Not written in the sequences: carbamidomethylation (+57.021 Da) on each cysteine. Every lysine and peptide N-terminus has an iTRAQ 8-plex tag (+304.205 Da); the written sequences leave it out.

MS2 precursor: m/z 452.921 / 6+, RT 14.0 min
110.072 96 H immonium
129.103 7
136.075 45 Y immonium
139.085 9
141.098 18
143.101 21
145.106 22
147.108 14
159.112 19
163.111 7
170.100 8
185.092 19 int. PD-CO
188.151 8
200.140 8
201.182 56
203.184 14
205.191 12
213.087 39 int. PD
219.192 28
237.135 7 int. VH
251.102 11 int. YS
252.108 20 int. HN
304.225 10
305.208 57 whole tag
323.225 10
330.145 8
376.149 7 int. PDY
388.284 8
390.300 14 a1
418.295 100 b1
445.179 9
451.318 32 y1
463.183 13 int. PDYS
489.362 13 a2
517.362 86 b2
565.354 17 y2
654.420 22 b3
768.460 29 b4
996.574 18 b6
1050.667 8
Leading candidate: LVHNIDASKPDYSVNK
Match probability: 0.90
PTMs: only the fixed ones
Elemental formula: C100[13C]21H198N31[15N]3O35
Calculated monoisotopic mass: 2711.5374 Da
Matched intensity: 68%
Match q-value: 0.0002
From protein: Cupin type-1 domain-containing protein (Ahy_A03g010686, A0A445DN63)
Residues: 248-263

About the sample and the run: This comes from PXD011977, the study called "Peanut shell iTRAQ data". The sample analysed here came from Arachis hypogaea. Sample details: run type: fraction series; material: shell; extract: high-pH reversed-phase peptide fraction; itraq channels: mixed treatment conditions. Enzymatic digestion was performed using trypsin. Measurements were performed with TripleTOF 5600 as the instrument.